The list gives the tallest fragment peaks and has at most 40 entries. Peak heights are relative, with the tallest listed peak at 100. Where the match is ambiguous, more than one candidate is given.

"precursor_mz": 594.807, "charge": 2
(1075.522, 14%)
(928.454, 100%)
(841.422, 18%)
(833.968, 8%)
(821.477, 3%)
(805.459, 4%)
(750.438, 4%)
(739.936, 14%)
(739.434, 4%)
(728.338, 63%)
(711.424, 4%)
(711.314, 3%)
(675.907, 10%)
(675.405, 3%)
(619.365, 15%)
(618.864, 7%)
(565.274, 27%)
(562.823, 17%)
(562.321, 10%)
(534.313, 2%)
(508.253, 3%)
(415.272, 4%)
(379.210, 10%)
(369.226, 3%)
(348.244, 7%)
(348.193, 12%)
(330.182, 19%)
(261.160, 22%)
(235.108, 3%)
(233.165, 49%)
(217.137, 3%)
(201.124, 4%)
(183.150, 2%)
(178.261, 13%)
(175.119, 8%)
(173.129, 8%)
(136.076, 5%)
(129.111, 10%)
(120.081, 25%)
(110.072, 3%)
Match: LFSIYGEGFR (high)
Cleavages seen: 8 of 9
Peak assignments:
- Imm-F, 120.081
- Imm-Y, 136.076
- int SI-CO, 173.129
- y1, 175.119
- int SI, 201.124
- a2, 233.165
- int FS, 235.108
- b2, 261.160
- b3-H2O, 330.182
- b3, 348.193
- y3, 379.210
- y4, 508.253
- y5, 565.274
- y6-NH3, 711.314
- y6, 728.338
- y7, 841.422
- y8, 928.454
- y9, 1075.522

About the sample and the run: Sample from Rhizobium etli CFN 42. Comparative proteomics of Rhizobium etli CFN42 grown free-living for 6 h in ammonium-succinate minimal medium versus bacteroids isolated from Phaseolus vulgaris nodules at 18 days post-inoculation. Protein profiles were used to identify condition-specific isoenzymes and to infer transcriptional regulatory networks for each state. The enzyme used for digestion was trypsin. Acquired on LTQ with HCD.